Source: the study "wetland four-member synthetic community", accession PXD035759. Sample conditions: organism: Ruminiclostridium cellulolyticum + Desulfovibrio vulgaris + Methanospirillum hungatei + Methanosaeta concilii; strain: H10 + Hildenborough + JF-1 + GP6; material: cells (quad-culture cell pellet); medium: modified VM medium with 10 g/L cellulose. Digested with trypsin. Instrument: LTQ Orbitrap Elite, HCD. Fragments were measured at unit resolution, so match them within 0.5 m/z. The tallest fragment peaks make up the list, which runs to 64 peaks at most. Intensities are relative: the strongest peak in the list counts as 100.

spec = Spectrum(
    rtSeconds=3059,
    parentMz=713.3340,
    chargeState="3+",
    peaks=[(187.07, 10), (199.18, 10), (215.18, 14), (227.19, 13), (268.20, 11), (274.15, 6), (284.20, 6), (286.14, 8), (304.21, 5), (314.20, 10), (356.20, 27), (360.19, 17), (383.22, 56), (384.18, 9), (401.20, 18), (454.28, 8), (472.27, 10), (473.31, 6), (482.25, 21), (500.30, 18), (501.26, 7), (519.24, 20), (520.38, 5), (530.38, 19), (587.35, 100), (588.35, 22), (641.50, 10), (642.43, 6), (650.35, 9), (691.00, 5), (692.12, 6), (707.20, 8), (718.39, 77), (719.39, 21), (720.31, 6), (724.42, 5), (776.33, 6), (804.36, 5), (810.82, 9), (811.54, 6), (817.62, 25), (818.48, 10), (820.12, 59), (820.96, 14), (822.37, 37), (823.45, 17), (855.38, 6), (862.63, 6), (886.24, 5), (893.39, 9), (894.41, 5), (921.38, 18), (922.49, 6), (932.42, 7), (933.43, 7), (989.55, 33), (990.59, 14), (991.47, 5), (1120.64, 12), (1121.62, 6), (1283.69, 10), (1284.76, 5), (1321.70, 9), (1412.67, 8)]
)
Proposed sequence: VDVSVPEEYMGDVMGGLNAR, secure
Elemental formula: C90H144N24O32S2 | Precursor mass error: -0.9 ppm | Explained intensity: 68% | Bond coverage: 14 of 19 | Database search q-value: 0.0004 | Neutral mass: 2136.980 Da | Stretches of unproven order: V1-D2, P6-E7, G16-L17, N18-R20
Peak assignments:
187.07 a2+
215.18 b2+
286.14 a3+
314.20 b3+
360.19 y3+
383.22 b4-H2O+
384.18 b4-H2O+ isotope
401.20 b4+
472.27 a5+
482.25 b5-H2O+
500.30 b5+
501.26 b5+ isotope
530.38 y5+
587.35 y6+
588.35 y6+ isotope
707.20 y13++
718.39 y7+
719.39 y7+ isotope
776.33 b14++
817.62 y8+
818.48 y8+ isotope
820.12 y15++
855.38 b8+
932.42 y9+
989.55 y10+
990.59 y10+ isotope
1120.64 y11+
1121.62 y11+ isotope
1283.69 y12+
1284.76 y12+ isotope
1321.70 b12+
1412.67 y13+